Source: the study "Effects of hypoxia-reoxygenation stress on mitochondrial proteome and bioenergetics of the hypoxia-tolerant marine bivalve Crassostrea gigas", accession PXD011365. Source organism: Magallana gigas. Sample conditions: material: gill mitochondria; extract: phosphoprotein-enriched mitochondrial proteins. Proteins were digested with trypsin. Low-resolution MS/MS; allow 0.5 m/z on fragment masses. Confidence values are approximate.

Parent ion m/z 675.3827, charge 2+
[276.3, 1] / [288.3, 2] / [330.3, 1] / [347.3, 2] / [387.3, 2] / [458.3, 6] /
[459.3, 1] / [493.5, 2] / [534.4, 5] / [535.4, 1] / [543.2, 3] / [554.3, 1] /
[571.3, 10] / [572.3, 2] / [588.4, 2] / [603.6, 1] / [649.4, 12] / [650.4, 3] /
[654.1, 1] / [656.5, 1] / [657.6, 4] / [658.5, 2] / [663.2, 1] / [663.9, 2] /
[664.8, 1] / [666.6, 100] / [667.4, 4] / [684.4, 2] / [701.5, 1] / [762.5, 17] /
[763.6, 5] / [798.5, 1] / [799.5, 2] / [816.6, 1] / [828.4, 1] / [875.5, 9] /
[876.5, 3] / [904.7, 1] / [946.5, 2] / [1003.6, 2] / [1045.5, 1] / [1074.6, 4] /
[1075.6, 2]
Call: QFAQILDFVLR, 99%
Modified residues: none; Explained intensity: 83%; Cleavages seen: 7 of 10
Fragment matches: p-H2O(2+) = 666.6; y(6) = 762.5; y(5) = 649.4; b(5)-NH3 = 571.3; y(7) = 875.5; b(4)-NH3 = 458.3; y(6) M+1 = 763.6; y(4) = 534.4; y(9) = 1074.6; y(7) M+1 = 876.5; y(5) M+1 = 650.4; b(5) = 588.4; y(8) = 1003.6; y(2) = 288.3; b(7)-NH3 = 799.5; b(3) = 347.3; b(5)-NH3 M+1 = 572.3; y(9) M+1 = 1075.6; b(4)-NH3 M+1 = 459.3; y(4) M+1 = 535.4